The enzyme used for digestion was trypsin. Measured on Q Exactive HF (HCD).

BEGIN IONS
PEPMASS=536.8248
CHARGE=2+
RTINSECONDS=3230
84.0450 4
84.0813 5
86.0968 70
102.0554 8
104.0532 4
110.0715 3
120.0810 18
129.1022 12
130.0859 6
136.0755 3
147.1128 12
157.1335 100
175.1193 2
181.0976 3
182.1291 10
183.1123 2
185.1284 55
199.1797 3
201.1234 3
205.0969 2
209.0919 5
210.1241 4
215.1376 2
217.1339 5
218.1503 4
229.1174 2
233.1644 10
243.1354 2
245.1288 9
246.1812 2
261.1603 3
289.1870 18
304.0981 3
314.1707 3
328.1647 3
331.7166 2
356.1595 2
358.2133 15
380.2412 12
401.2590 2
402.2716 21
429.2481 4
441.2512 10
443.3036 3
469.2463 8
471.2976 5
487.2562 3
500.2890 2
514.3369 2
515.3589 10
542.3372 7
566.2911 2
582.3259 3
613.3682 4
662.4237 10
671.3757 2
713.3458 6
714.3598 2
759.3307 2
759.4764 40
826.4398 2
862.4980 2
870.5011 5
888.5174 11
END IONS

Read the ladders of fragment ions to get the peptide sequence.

Precursor (2+) at m/z 536.8248: neutral mass 1071.635 Da.

From the C-terminus, the y series, with water plus one proton (19.018) as its origin:
y1 147.1128: +128.0950 = K
y2 218.1503: +71.0375 = A
y3 289.1870: +71.0367 = A
y4 402.2716: +113.0846 = L/I
y5 515.3589: +113.0873 = L/I
y6 662.4237: +147.0648 = F
y7 759.4764: +97.0527 = P
y8 888.5174: +129.0410 = E
From the final y ion to the full peptide (MH+): 184.12 = a gap that fits A + L/I (order open)

With a proton (1.007) as the starting point, the b ladder from the N-terminus reads:
b2 185.1284: +184.1211 = a gap that fits A + L/I (order open)
b3 314.1707: +129.0423 = E
b ion 671.3757: +357.2050 = an unread stretch

What the steps support is [gap 184.1211]EPFLLAAK; they leave the rest open. Leu and Ile weigh the same, so both are written L.

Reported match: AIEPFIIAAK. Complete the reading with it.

184.1211: AI, 184.121 by calculation
Its calculated mass is 1071.633 Da, and the precursor gives 1071.635.

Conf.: 99%
Explained peaks:
| m/z | ion |
|---|---|
| 147.11 | y1 |
| 218.15 | y2 |
| 289.19 | y3 |
| 402.27 | y4 |
| 515.36 | y5 |
| 662.42 | y6 |
| 331.72 | y6^2+ |
| 759.48 | y7 |
| 380.24 | y7^2+ |
| 888.52 | y8 |
| 185.13 | b2 |
| 314.17 | b3 |
| 671.38 | b6 |
| 129.10 | y1-18 |
| 130.09 | y1-17 |
| 201.12 | y2-17 |
| 870.50 | y8-18 |
| 157.13 | a2 |
| 215.14 | int IE-28 |
| 217.13 | int PF-28 |
| 233.16 | int FI-28 |
| 243.14 | int IE |
| 245.13 | int PF |
| 261.16 | int FI |
| 358.21 | int PFI |
| 471.30 | int PFII |
| 487.26 | int IEPF |
| 542.34 | int PFIIA |
| 613.37 | int PFIIAA |
| 84.05 | Imm-E-18 |
| 84.08 | Imm-K-17 |
| 86.10 | Imm-L/I |
| 102.06 | Imm-E |
| 120.08 | Imm-F |